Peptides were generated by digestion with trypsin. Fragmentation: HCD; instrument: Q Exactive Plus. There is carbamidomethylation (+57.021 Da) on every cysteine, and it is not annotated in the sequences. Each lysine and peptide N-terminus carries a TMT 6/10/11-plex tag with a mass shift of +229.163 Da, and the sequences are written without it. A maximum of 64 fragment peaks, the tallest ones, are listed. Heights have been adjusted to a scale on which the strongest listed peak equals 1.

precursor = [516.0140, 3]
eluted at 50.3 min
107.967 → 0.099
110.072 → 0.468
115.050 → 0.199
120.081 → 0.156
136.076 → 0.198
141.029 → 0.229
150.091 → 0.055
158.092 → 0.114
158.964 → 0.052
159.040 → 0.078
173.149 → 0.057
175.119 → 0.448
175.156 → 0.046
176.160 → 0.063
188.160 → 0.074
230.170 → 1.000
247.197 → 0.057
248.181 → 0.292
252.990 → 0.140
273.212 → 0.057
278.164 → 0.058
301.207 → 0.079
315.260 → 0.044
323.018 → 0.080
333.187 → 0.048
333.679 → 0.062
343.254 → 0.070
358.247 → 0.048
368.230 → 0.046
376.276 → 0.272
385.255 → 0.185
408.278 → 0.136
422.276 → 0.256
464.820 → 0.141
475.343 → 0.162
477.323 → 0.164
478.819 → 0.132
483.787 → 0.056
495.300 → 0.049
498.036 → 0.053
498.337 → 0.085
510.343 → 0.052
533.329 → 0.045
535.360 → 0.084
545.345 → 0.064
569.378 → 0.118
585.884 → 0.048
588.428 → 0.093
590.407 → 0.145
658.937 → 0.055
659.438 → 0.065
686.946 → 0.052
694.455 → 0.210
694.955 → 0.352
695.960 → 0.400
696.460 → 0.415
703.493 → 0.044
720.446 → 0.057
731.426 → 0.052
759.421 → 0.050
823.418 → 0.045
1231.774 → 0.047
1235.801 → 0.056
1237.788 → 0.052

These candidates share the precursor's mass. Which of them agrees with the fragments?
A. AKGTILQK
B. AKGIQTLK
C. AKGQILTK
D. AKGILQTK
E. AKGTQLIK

C, that is, AKGQILTK.

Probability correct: 0.99
Assignments: tag ion (230.170), a1 (273.212), b1 (301.207), b3++ (358.247), y1 (376.276), b4++ (422.276), y2 (477.323), b5++ (478.819), prec-NH3+++ (510.343), b6++ (535.360), b7++ (585.884), y3 (590.407), y4 (703.493)